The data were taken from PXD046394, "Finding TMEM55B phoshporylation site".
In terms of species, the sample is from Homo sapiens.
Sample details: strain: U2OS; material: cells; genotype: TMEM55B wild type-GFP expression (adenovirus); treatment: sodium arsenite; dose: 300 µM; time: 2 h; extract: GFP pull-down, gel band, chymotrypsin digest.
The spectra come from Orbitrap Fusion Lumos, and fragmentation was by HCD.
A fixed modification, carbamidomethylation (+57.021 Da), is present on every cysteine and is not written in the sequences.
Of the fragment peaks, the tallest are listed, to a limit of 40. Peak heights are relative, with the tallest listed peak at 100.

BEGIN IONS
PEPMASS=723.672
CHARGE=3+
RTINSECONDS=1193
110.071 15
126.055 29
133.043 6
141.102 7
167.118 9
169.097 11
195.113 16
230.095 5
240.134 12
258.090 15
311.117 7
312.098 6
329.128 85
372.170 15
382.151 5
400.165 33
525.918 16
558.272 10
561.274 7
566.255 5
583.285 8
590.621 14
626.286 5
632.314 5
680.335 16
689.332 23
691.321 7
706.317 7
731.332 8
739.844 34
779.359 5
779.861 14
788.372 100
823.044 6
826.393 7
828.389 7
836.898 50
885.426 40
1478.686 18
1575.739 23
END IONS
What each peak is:
691.32  y6
788.37  y7 +P
680.34  y12++
1478.69  b14
739.84  b14++
731.33  b14-NH3++
Possible identities:
1. GAQPEETPRDGDKPEETQGK (30%)
2. other (70%)